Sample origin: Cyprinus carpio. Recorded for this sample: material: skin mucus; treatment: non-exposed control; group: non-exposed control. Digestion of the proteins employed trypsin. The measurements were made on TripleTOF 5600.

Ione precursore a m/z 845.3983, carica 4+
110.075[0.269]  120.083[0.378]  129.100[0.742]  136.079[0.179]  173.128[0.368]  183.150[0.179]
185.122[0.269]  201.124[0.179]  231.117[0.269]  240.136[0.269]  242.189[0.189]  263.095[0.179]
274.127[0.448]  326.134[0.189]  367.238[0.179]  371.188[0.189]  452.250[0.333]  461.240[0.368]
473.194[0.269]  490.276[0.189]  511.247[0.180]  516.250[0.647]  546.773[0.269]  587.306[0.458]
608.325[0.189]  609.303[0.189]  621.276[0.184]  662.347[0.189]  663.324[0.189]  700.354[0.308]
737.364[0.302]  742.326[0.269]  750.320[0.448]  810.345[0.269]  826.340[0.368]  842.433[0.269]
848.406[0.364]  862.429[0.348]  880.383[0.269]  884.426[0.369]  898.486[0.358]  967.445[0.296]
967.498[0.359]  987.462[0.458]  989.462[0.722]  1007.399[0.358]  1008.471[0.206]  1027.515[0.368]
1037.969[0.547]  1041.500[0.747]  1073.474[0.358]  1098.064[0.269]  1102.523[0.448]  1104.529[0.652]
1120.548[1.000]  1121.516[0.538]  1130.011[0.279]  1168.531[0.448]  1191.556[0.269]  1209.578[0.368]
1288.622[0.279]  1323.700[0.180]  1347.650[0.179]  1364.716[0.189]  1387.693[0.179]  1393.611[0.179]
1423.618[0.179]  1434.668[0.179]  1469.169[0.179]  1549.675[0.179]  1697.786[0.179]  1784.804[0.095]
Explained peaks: y_5 at 608.325; y_6 at 737.364; y_7 at 884.426; y_9 at 1168.531; y_14++ at 880.383; y_16++ at 987.462; y_17++ at 1037.969; y_18++ at 1073.474; y_19++ at 1130.011; y_24++ at 1469.169; b_9 at 1120.548; y_9-CH4SO at 1104.529; y_11-CH4SO at 1347.650; y_11-H2O at 1393.611; y_12-CH4SO at 1434.668; y_19-NH3++ at 1121.516; b_2-H2O at 240.136; b_6-H2O at 700.354; b_9-H2O at 1102.523; b_12-H2O at 1387.693; PSYI internal at 461.240; IC(cam)EI internal at 516.250; imm F at 120.083
Ranking: {"EKPSYIC(cam)EIIATVDFNSDKHM(ox)FEQGFTR": "90%"}
Mods: carbamidomethylation on C7 and oxidation on M21
Elemental formula: C149H224N38O48S2
Monoisotopic mass: 3377.5697 Da
Error: -1.6 ppm
Explained intensity: 38%
Protein match: Uncharacterized protein LOC109053368 (LOC109053368, A0A9Q9V020)
Residues: 150-177
Species: Cyprinus carpio
Precursor neutral mass: 3377.564 Da